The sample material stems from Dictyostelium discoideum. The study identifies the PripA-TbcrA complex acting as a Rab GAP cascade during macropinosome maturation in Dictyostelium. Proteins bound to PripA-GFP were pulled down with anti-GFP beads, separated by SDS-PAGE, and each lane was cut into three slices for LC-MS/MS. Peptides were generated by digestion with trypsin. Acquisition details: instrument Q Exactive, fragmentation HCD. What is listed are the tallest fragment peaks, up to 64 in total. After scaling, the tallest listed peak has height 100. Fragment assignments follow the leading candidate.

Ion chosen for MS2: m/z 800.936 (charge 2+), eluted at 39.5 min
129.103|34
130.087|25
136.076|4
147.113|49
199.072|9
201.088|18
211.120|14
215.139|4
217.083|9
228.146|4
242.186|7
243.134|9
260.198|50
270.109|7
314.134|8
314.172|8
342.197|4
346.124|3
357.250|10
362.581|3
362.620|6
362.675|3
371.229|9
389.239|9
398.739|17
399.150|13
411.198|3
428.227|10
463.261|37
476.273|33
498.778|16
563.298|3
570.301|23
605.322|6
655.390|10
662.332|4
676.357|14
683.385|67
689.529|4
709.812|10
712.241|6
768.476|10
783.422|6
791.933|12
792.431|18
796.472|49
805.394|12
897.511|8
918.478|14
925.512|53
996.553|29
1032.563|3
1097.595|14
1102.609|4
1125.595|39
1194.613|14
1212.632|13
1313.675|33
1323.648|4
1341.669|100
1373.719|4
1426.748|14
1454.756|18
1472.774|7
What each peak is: y1-H2O (129.10), y1-NH3 (130.09), y1 (147.11), internal-ES-H2O (199.07), internal-AE (201.09), b2-NH3 (211.12), internal-IE-CO (215.14), internal-ES (217.08), b2 (228.15), y2-H2O (242.19), internal-IE (243.13), y2 (260.20), internal-IEA (314.17), b7++ (342.20), internal-ESE (346.12), y3-H2O (371.23), y3 (389.24), b8++ (398.74), b4-NH3 (411.20), b4 (428.23), b9++ (463.26), y4 (476.27), b10++ (498.78), b11++ (563.30), b6 (570.30), y5 (605.32), a7 (655.39), b13-H2O++ (662.33), y6 (676.36), b7 (683.39), a8 (768.48), precursor-H2O++ (791.93), precursor-H2O++ 13C (792.43), b8 (796.47), y7 (805.39), y8 (918.48), b9 (925.51), b10 (996.55), a11 (1097.60), y10 (1102.61), b11 (1125.60), b12-H2O (1194.61), b12 (1212.63), a13 (1313.68), b13-H2O (1323.65), b13 (1341.67), y13 (1373.72), b14 (1454.76)
Candidate sequences:
* ARAEAAIIEAESEIK, 99%
Modifications: none | Explained intensity: 89% | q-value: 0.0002 | Protein match: Major vault protein beta (mvpB, P54659) | Location: 714-728 | Observed mass: 1599.857 Da